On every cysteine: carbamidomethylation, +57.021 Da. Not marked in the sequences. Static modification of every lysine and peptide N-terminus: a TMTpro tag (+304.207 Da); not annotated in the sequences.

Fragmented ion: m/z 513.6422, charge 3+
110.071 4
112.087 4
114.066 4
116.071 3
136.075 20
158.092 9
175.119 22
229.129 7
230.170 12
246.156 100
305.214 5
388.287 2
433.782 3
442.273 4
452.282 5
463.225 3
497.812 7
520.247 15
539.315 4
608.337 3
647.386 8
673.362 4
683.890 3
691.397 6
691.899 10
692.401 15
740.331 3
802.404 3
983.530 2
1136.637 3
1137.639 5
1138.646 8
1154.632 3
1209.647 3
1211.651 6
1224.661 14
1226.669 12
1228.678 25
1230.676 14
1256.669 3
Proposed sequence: KEQLADAR, probability 0.99
Mods: only the fixed ones; Molecular formula: C54[13C]14H117N15[15N]4O20; Precursor error: -1.7 ppm; Matched intensity: 45%; Protein: DNA topoisomerase 1 (TOP1, P11387); Species: Homo sapiens; Observed mass: 1537.905 Da; Stretches of unproven order: L4-D6
Annotated peaks: {"112.087": "imm(R-NH3)", "158.092": "y1-NH3", "175.119": "y1", "229.129": "y2-NH3", "246.156": "y2", "305.214": "cleaved tag", "433.782": "b2 2+", "497.812": "b3 2+", "647.386": "b6 2+", "673.362": "y6", "802.404": "y7"}

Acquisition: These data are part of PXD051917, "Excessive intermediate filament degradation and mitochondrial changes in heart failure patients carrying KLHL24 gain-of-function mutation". The material is from Homo sapiens. The proteins were cleaved with trypsin. Instrument and fragmentation method: Orbitrap Exploris 480, HCD.